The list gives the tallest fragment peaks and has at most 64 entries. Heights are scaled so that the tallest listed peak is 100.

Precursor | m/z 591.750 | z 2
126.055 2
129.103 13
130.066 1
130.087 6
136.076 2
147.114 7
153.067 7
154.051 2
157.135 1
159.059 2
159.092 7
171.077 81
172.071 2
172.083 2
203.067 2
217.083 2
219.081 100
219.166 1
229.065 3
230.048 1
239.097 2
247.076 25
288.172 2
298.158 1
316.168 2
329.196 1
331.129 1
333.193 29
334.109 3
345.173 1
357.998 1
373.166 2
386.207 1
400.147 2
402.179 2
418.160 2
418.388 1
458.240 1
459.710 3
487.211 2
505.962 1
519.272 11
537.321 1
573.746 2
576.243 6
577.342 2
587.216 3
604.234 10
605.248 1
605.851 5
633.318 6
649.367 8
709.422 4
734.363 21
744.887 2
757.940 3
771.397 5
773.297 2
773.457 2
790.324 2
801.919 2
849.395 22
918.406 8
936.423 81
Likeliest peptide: DMSDTNWWK
Probability correct: 0.99
Other candidates: none close
Modifications: none | Formula: C52H71N13O17S | Theoretical neutral mass: 1181.4812 Da | Matched intensity: 67% | Cleavages seen: 7 of 8 | Source protein: Osteoclast-stimulating factor 1 (OSTF1, Q92882) | Position in protein: 43-51 | Protein's organism: Homo sapiens | Precursor neutral mass: 1181.485 Da | Order taken from the database: D1-M2
Peak identities: y1-H2O = 129.103; y1-NH3 = 130.087; y1 = 147.114; imm W = 159.092; internal SD = 203.067; internal DT = 217.083; a2 = 219.081; b2-H2O = 229.065; b2 = 247.076; y2-NH3 = 316.168; y2 = 333.193; b3 = 334.109; internal WW-CO = 345.173; internal WW = 373.166; internal TNW = 402.179; internal SDTN = 418.160; y7-H2O(2+) = 459.710; internal NWW = 487.211; y3 = 519.272; y4 = 633.318; y5 = 734.363; y6 = 849.395; y7-H2O = 918.406; y7 = 936.423

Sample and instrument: Derived from Homo sapiens. The spectra were recorded with HCD fragmentation.